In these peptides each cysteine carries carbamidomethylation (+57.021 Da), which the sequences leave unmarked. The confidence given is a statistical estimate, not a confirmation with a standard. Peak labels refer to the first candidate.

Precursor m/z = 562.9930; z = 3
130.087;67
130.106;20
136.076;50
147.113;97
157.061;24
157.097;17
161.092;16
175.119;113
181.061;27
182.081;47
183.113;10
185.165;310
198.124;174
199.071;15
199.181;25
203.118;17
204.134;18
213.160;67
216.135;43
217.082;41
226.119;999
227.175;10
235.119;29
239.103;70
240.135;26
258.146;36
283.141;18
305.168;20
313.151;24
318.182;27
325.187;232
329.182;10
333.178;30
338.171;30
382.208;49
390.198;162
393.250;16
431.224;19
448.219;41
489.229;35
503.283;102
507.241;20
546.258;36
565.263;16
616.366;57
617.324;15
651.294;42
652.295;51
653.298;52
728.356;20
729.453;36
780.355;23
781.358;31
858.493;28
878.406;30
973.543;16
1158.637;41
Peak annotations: [(130.087, "y_1-NH3"), (147.113, "y_1"), (185.165, "a_2"), (213.160, "b_2"), (258.146, "y_2-H2O"), (333.178, "y_3"), (390.198, "y_4"), (503.283, "y_5"), (616.366, "y_6"), (729.453, "y_7"), (858.493, "y_8"), (1158.637, "y_11")]
Likeliest peptide: LVTSKGDKELLIGGEK - 0.99
Calculated monoisotopic mass: 1685.9564 Da | Mass error: +0.5 ppm | Intensity explained: 28% | Bonds covered: 9 of 15 | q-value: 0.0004 | Observed mass: 1685.957 Da | Stretches of unproven order: L1-V2, T3-K5, G6-K8, G14-E15

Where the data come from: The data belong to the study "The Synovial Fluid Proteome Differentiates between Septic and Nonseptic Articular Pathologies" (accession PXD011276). The biological material was derived from Equus caballus. Sample details: material: synovial fluid; health: osteochondrosis; extract: ProteoMiner low-abundance protein enrichment, on-bead tryptic digest. Cleavage enzyme: trypsin. Source instrument: Q Exactive.